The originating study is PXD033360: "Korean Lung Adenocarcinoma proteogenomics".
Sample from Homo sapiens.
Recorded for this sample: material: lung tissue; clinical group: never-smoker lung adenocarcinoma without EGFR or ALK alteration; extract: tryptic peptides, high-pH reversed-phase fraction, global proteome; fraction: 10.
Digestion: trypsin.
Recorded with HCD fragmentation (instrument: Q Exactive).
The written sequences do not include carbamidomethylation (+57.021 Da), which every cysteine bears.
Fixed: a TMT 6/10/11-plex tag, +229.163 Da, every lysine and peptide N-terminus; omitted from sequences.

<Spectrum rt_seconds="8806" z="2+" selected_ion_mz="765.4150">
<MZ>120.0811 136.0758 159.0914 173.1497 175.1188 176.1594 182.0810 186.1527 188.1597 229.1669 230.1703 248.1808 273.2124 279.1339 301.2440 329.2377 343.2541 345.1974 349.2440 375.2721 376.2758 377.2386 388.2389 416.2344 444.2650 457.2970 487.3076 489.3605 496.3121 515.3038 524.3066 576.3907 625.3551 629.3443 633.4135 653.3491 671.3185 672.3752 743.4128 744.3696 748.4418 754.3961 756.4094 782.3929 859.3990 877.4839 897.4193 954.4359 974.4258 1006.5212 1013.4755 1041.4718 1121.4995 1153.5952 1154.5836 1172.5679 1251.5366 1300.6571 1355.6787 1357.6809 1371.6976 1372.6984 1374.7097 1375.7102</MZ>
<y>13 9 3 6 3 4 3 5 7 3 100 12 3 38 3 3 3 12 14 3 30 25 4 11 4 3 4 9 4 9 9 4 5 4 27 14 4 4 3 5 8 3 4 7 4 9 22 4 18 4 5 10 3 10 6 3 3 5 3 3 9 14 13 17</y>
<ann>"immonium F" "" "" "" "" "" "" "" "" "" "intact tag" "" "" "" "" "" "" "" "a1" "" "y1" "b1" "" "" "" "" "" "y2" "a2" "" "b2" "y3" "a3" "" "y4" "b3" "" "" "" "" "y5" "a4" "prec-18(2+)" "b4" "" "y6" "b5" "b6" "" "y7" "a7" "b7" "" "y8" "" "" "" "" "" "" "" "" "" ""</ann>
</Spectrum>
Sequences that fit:
#1 FFEEDGSLK - 99%
Molecular formula: C65[13C]8H110N12[15N]2O21
Calculated monoisotopic mass: 1528.8179 Da
Bond coverage: 8 of 8
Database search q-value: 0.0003
Protein match: BRCA1-A complex subunit Abraxas 1 (ABRAXAS1, Q6UWZ7)
Position in protein: 202-210
Species: Homo sapiens
Neutral mass: 1528.815 Da